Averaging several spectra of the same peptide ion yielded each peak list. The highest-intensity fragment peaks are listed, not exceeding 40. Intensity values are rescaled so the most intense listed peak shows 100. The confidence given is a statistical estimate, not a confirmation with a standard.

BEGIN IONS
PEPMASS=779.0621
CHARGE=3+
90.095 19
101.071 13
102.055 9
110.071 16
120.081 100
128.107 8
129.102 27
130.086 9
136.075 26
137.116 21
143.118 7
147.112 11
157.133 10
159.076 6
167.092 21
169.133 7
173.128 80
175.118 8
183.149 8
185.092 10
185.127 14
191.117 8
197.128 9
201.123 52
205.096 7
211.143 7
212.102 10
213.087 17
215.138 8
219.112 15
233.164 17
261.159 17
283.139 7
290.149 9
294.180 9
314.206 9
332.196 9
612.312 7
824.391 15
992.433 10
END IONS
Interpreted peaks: 147.112 -> y1 +K; 294.180 -> y2 +F; 612.312 -> y5 +GFN; 824.391 -> y7 +PD; 201.123 -> b2 +TV; 314.206 -> b3 +L; 129.102 -> y1-H2O; 130.086 -> y1-NH3; 173.128 -> a2; 157.133 -> int(AL-CO); 159.076 -> int(TG); 185.092 -> int(PD-CO); 185.127 -> int(AL); 191.117 -> int(FA-CO); 197.128 -> int(LT-H2O); 205.096 -> int(GF); 213.087 -> int(PD); 215.138 -> int(LT); 219.112 -> int(FA); 233.164 -> int(LF-CO); 261.159 -> int(LF); 290.149 -> int(FAA); 332.196 -> int(LFA); 102.055 -> E immonium; 110.071 -> H immonium; 120.081 -> F immonium
Assignment: TVLFAALTGSLENH[+57.0215]PDGFNFK 0.70; alternatively TVLFAALTGSLE[+57.0215]NHPDGFNFK 0.15
The peaks do not settle the modification site.
Source protein: Inhibitor of vertebrate lysozyme (ivy, P0AD59)
Residues: 137-157

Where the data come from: Species sampled: Escherichia coli. How were the ions fragmented? By HCD.